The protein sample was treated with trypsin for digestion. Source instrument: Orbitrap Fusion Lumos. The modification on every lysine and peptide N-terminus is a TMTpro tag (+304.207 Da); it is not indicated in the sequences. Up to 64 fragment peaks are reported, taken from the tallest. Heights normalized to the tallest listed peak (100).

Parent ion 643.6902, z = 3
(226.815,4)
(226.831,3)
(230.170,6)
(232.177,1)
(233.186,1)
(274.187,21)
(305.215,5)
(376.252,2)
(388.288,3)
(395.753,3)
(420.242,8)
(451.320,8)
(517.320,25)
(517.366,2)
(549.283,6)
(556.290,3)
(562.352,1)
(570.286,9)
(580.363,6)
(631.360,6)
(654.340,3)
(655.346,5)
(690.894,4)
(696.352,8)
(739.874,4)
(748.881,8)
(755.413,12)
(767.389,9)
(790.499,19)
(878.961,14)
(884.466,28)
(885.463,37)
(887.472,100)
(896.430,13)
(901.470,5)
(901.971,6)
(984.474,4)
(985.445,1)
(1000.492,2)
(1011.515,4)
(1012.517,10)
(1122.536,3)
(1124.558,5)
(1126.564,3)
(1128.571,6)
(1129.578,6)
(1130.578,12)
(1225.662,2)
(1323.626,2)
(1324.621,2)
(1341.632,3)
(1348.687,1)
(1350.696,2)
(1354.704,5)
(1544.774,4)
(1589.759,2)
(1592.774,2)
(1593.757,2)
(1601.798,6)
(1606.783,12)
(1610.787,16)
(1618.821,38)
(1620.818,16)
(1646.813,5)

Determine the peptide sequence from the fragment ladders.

The uncharged mass of the precursor at m/z 643.6902 (3+) is 1928.049 Da.

y ions in order from the C-terminus, measured from water plus a proton (19.018):
y1 451.320: +432.302 = K(+304.21)
y2 580.363: +129.043 = E
y4 790.499: +210.136 = a gap (could be L/I + P, in either order)
Between the last y ion and the whole peptide (MH+): 1138.56 = an unread stretch

The b-ion series, read from the N-terminus, with a start of 1.007 (one proton):
b1 420.242: +419.235 = D with the terminal +304.21
b2 549.283: +129.041 = E
b3 696.352: +147.069 = F
b4 767.389: +71.037 = A
b5 896.430: +129.041 = E

Given the precursor mass, the b ion at 896.430 and the y ion at 790.499 break bonds that are 243.13 apart: a gap (could be R + S, in either order)

Reading, N- to C-terminus: DEFAE<gap 243.13><gap 210.136>EK (unresolved stretches are given as masses).

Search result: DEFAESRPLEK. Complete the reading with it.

SR weighs 243.133, for the gap of 243.13.
PL weighs 210.137, for the gap of 210.136.
Total: 1928.050 Da calculated, 1928.049 Da from the precursor.

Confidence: very strong, 99%
Peak annotations:
* 451.320 = y1
* 580.363 = y2
* 790.499 = y4
* 395.753 = y4++
* 517.320 = y6++
* 690.894 = y9++
* 755.413 = y10++
* 420.242 = b1
* 549.283 = b2
* 696.352 = b3
* 767.389 = b4
* 896.430 = b5
* 570.286 = b7++
* 739.874 = b10++
* 562.352 = y2-H2O
* 1122.536 = b7-NH3
* 305.215 = whole tag